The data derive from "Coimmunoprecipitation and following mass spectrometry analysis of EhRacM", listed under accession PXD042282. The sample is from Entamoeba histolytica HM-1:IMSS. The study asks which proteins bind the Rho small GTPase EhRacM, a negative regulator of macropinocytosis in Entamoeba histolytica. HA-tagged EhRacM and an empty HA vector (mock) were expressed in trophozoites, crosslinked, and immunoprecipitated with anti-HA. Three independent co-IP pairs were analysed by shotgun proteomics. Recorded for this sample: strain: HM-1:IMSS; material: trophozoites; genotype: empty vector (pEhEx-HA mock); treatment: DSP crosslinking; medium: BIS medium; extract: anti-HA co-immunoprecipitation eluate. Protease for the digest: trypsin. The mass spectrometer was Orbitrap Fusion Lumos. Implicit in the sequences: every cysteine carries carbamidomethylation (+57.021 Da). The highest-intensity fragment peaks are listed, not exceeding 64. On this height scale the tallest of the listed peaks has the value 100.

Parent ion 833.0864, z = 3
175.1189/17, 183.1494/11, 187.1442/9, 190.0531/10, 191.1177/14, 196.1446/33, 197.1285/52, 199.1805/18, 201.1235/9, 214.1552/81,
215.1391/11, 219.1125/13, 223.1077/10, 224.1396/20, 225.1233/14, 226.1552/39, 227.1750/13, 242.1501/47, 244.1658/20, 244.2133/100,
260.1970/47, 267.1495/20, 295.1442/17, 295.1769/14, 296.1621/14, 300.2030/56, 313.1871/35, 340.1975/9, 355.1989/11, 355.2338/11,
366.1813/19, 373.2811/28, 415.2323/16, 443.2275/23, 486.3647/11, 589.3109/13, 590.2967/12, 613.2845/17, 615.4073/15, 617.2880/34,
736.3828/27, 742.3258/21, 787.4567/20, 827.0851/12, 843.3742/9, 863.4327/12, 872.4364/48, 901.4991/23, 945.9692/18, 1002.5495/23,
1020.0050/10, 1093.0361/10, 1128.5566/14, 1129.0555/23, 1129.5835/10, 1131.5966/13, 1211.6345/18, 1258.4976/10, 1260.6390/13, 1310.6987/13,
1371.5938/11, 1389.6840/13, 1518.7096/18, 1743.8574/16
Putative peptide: QLAFFFPKEEEETNGDEIIIK 99%
PTMs: none; Calculated mass: 2496.2424 Da; Precursor error: -2.0 ppm; Share of listed intensity explained: 65%; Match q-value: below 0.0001
Peak annotations: 214.1552 is a2 | 872.4364 is y15++ | 242.1501 is b2 | 260.1970 is y2 | 226.1552 is internal PK | 313.1871 is b3 | 373.2811 is y3 | 736.3828 is b6-H2O | 1002.5495 is y9 | 443.2275 is b4-NH3 | 1129.0555 is y19++ isotope | 901.4991 is y8 | 742.3258 is internal PKEEEE | 224.1396 is b2-H2O | 267.1495 is internal FF-CO | 787.4567 is y7 | 366.1813 is internal AFF | 945.9692 is y16++ | 199.1805 is internal II-CO | 1518.7096 is y13 | 295.1442 is internal FF | 613.2845 is internal PKEEE | 1743.8574 is y15 | 615.4073 is y5 | 1128.5566 is y19++ | 191.1177 is internal AF-CO | 225.1233 is b2-NH3 | 295.1769 is b3-H2O | 296.1621 is b3-NH3 | 589.3109 is b5-H2O | 1389.6840 is y12 | 1260.6390 is y11 | 219.1125 is internal AF | 1131.5966 is y10 | 227.1750 is internal II | 863.4327 is y15-H2O++ | 827.0851 is p-H2O+++ | 590.2967 is b5-NH3 | 355.1989 is internal PKE | 486.3647 is y4 | 1093.0361 is y18++ | 187.1442 is y3++